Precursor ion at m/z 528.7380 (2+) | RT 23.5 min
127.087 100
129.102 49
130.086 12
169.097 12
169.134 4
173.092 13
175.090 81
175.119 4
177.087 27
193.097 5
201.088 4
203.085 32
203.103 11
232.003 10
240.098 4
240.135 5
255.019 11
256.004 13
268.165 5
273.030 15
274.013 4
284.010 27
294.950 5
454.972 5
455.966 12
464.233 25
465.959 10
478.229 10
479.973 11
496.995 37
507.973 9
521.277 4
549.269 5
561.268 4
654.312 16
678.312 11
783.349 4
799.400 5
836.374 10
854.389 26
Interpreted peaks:
  177.087 y2+
  654.312 y6+
  783.349 y7+
  854.389 y8+
  203.085 b2+
  836.374 y8-H2O+
  175.090 a2+
  478.229 int. EKGY
Candidates, best first:
1. AMAEKGYETG, probability 80%
Neutral mass: 1055.461 Da

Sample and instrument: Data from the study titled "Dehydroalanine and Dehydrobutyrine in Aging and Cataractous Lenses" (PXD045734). The sample originates from Homo sapiens. Recorded for this sample: material: lens fiber cells; extract: urea-insoluble fraction; lens region: cortex. Protease for the digest: trypsin. Note that the data were acquired on Q Exactive with HCD fragmentation.